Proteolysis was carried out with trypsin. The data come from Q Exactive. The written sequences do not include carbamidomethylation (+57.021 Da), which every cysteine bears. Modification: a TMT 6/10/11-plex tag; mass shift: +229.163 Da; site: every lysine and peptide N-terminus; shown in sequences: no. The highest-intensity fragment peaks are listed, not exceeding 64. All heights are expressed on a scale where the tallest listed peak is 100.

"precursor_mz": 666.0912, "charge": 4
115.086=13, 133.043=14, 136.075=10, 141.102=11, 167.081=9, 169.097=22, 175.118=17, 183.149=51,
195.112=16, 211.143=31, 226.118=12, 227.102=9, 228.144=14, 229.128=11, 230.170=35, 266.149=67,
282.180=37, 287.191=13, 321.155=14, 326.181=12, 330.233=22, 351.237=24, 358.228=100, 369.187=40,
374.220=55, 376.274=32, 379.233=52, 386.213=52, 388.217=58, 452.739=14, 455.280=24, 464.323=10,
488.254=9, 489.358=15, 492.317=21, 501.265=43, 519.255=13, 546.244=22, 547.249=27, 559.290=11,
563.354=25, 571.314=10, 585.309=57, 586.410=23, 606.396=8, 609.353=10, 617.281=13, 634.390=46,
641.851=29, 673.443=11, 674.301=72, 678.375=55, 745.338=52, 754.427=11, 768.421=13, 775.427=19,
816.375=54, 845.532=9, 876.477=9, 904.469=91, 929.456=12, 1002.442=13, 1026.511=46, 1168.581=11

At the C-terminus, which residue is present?
That is arginine (R).

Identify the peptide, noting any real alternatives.
1. GAPPGS[Phospho]PEPPALLAAPLAAGACPGGR (prob. 99%)

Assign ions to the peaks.
m/z 133.043: C(cam) immonium
m/z 141.102: int(AP-CO)
m/z 169.097: int(AP)
m/z 175.118: y1
m/z 183.149: int(PL-CO)
m/z 195.112: int(PP)
m/z 211.143: int(PL)
m/z 227.102: int(PE)
m/z 230.170: tag ion
m/z 266.149: int(APP)
m/z 282.180: int(PAL)
m/z 287.191: b1
m/z 330.233: a2
m/z 358.228: b2
m/z 369.187: y4-NH3
m/z 379.233: int(PPAL)
m/z 386.213: y4
m/z 455.280: b3
m/z 492.317: int(PPALL)
m/z 546.244: y5
m/z 563.354: int(PPALLA)
m/z 609.353: b5
m/z 617.281: y6
m/z 674.301: y7
m/z 678.375: b6-H3PO4
m/z 745.338: y8
m/z 775.427: b7-H3PO4
m/z 816.375: y9
m/z 904.469: b8-H3PO4
m/z 929.456: y10
m/z 1002.442: b8
m/z 1026.511: y11
m/z 1168.581: y13

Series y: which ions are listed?
y1, y4, y5, y6, y7, y8, y9, y10, y11 and y13.

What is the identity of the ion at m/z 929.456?
m/z 929.456 is identified as y10, representing the last 10 residues (LAAGACPGGR), charge 1+.